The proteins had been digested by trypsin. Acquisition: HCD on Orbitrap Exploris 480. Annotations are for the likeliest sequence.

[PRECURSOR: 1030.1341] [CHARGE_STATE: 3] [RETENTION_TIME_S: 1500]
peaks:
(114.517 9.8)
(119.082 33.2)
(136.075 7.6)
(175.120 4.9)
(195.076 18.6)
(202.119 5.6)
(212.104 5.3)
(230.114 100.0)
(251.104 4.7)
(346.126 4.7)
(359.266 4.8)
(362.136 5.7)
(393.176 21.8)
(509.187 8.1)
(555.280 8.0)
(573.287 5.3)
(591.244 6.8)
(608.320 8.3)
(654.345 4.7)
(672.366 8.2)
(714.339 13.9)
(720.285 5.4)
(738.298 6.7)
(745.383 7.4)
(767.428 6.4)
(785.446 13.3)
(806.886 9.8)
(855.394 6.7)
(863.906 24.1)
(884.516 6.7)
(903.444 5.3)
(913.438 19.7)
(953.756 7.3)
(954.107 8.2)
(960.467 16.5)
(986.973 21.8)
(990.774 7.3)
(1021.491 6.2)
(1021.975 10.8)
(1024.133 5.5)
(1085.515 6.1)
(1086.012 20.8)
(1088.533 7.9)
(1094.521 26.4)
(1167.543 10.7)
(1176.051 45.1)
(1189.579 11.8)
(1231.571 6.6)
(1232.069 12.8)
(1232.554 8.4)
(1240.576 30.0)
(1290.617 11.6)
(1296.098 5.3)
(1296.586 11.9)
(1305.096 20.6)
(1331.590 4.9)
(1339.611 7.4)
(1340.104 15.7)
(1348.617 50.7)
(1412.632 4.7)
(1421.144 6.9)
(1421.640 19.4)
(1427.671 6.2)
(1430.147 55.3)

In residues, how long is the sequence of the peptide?
Its length is 27 residues.

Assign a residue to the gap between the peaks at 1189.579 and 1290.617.
Difference 101.038, in line with threonine (T) (residue mass 101.048).

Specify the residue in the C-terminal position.
R = arginine.

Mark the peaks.
- 175.12: y(1) +R
- 608.32: y(5)
- 745.38: y(6) +H
- 903.44: y(8) +GT
- 960.47: y(9) +G
- 1088.53: y(10) +Q
- 1189.58: y(11) +T
- 1290.62: y(12) +T
- 1427.67: y(13) +H
- 714.34: y(13)^2
- 806.89: y(15)^2 +GQ
- 863.91: y(16)^2 +N
- 913.44: y(17)^2 +V
- 986.97: y(18)^2 +F
- 1094.52: y(20)^2 +QS
- 1176.05: y(21)^2 +Y
- 1240.58: y(22)^2 +E
- 1305.10: y(23)^2 +E
- 1348.62: y(24)^2 +S
- 1430.15: y(25)^2 +Y
- 230.11: b(2) +TQ
- 393.18: b(3) +Y
- 738.30: b(6) +SEE
- 855.39: y(16)-NH3^2
- 1021.49: y(19)-H2O^2
- 1021.98: y(19)-NH3^2
- 1085.52: y(20)-H2O^2
- 1086.01: y(20)-NH3^2
- 1167.54: y(21)-NH3^2
- 1231.57: y(22)-H2O^2
- 1232.07: y(22)-NH3^2
- 1296.10: y(23)-H2O^2
- 1296.59: y(23)-NH3^2
- 1339.61: y(24)-H2O^2
- 1340.10: y(24)-NH3^2
- 1421.14: y(25)-H2O^2
- 1421.64: y(25)-NH3^2
- 212.10: b(2)-H2O
- 591.24: b(5)-H2O
- 720.29: b(6)-H2O
- 202.12: a(2)
- 1024.13: precursor-H2O^3
- 251.10: int. YS
- 346.13: int. SEE
- 509.19: int. YSEE
- 136.08: Imm-Y

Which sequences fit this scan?
1. TQYSEEYQSFVNGQHTTQGGTHQSAFR [high, 99%]

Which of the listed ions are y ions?
y1, y5, y6, y8, y9, y10, y11, y12, y13, y15, y16, y17, y18, y20, y21, y22, y23, y24 and y25.

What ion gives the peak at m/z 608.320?
m/z 608.320, ion y(5), the last 5 residues (QSAFR), charge 1+.

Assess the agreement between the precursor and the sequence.
Calculation gives m/z 1030.1308, hence an error of +3.2 ppm.